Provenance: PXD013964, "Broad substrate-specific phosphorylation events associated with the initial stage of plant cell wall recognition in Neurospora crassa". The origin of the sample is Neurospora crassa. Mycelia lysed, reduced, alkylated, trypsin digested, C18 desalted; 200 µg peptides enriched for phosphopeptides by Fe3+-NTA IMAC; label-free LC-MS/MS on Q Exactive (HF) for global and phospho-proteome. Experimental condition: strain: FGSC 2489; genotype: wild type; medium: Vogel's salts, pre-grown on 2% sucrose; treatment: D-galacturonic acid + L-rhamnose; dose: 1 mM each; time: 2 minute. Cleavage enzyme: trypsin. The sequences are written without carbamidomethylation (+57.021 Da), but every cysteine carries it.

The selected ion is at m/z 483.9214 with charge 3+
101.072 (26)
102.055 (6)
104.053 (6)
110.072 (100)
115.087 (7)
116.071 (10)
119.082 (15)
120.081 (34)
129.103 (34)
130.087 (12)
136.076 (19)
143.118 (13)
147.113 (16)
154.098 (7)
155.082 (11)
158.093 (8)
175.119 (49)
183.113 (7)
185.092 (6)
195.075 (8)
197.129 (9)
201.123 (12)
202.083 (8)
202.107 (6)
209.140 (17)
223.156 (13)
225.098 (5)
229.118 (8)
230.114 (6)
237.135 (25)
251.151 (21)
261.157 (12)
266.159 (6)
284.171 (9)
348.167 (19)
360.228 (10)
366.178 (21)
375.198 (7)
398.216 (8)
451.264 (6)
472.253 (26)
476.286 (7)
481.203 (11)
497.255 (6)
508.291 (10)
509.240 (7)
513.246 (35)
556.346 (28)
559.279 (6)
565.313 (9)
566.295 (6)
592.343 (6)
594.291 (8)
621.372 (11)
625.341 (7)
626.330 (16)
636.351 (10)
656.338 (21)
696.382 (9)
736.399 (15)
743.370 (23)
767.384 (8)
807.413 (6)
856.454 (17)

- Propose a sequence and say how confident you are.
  {"LDDIHLSPSPAER": 0.90}

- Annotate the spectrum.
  {"y1": 175.119, "y3": 375.198, "y4": 472.253, "y5": 559.279, "y6": 656.338, "y7": 743.370, "y8": 856.454, "y9^2+": 497.255, "b2": 229.118, "b5": 594.291, "y1-NH3": 158.093, "a2": 201.123, "a5": 566.295, "int(IHLS)": 451.264, "int(DDIH)": 481.203, "E immonium": 102.055, "H immonium": 110.072}
Likely co-fragmented peptide: HVEFLQAVQNHK [z=3] - y1 147.113, b2 237.135, y2 284.171, b3 366.178, y3 398.216, b4 513.246, y5 625.341, b5 626.330, y6 696.382